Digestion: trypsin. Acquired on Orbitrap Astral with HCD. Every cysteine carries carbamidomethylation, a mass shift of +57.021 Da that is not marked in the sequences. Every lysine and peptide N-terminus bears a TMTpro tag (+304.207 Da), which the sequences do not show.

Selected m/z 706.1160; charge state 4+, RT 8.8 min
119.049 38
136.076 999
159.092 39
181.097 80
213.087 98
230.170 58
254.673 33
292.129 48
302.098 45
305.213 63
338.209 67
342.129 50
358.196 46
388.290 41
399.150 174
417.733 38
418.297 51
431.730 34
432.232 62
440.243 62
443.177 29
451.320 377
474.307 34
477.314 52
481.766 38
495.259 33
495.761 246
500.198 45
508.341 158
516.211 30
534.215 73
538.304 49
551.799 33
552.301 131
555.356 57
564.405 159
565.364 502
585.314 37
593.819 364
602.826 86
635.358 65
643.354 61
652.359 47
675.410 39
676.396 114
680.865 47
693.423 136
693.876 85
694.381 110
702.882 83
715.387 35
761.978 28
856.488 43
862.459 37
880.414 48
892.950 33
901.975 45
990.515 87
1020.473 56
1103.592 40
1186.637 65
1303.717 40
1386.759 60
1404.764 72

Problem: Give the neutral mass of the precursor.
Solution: (m/z − 1.00728) × 4 = 2820.435 Da.

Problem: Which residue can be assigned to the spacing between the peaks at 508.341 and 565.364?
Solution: That is a gap of 57.023, so it matches glycine (G) (residue mass 57.021).

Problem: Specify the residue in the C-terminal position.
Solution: Lysine, symbol K.

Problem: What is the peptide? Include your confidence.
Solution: {"LHCFQLTVTPDEGYYQGGK": 0.99}

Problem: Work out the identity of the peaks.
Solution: [(136.076, "immonium Y"), (213.087, "PD internal"), (254.673, "y2^2+"), (292.129, "YQ internal"), (302.098, "DEG internal"), (305.213, "cleaved tag"), (342.129, "PDE internal"), (358.196, "b3^2+"), (399.150, "PDEG internal"), (418.297, "b1"), (431.730, "b4^2+"), (443.177, "TPDE internal"), (451.320, "y1"), (495.761, "b5^2+"), (508.341, "y2"), (552.301, "b6^2+"), (555.356, "b2"), (565.364, "y3"), (593.819, "b7-H2O^2+"), (602.826, "b7^2+"), (643.354, "b8-H2O^2+"), (652.359, "b8^2+"), (675.410, "y4-H2O"), (676.396, "y4-NH3"), (693.423, "y4"), (693.876, "b9-H2O^2+"), (694.381, "b9-NH3^2+"), (702.882, "b9^2+"), (715.387, "b3"), (856.488, "y5"), (862.459, "b4"), (892.950, "b13-H2O^2+"), (990.515, "b5"), (1103.592, "b6"), (1186.637, "b7-H2O"), (1303.717, "b8"), (1386.759, "b9-H2O"), (1404.764, "b9")]

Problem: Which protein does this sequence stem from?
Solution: NEDD8-conjugating enzyme UBE2F (UBE2F, Q969M7), residues 62 to 80.

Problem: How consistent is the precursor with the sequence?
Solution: -1.9 ppm, based on a calculated m/z of 706.1173.